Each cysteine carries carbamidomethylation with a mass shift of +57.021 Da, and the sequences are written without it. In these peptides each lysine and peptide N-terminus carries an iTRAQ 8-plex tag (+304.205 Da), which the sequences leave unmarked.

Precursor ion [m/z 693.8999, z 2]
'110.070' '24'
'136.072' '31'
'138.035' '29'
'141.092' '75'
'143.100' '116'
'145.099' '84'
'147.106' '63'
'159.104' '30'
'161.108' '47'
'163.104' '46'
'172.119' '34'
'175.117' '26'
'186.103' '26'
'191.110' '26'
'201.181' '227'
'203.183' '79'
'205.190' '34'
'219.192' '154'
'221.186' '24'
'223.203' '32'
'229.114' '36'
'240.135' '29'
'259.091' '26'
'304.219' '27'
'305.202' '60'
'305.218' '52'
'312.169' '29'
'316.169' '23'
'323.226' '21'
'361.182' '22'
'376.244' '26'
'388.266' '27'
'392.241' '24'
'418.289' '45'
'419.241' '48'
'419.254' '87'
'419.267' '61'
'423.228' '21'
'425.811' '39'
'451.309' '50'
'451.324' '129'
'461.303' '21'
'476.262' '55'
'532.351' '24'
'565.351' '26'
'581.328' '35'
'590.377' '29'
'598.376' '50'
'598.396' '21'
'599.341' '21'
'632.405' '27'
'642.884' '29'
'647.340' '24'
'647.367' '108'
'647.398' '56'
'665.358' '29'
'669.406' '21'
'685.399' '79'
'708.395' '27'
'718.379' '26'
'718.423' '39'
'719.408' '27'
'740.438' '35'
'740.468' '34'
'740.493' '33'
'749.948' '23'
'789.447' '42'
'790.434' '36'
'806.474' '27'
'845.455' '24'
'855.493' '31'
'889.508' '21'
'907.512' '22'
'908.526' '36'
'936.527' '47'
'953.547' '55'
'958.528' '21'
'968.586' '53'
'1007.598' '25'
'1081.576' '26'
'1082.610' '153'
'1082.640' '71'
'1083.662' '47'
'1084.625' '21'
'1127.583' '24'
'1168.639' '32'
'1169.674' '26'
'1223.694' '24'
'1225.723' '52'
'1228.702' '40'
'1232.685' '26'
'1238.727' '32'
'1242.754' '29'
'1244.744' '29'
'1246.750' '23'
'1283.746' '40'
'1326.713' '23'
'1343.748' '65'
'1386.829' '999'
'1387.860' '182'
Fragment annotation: 451.324 [y1 +K] | 598.396 [y2 +F] | 740.468 [y4 +AA] | 855.493 [y5 +D] | 968.586 [y6 +L] | 419.254 [b1 +N] | 532.351 [b2 +L] | 647.367 [b3 +D] | 718.423 [b4 +A] | 789.447 [b5 +A] | 936.527 [b6 +F] | 419.241 [y5-H2O++] | 908.526 [a6] | 685.399 [precursor-NH3++] | 1386.829 [precursor]
Matches:
1) NLDAAFK, probability 0.90
Modified residues: only the fixed ones
Monoisotopic mass: 1385.8128 Da
Matched intensity: 33%
Cleavages seen: 6 of 6
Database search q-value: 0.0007
Residues whose order the peaks leave open: none

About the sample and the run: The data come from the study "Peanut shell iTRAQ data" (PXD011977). Sampled organism(s): Arachis hypogaea. The sample: run type: fraction series; material: shell; extract: high-pH reversed-phase peptide fraction; itraq channels: mixed treatment conditions. Proteolytic enzyme: trypsin. Which instrument? TripleTOF 5600.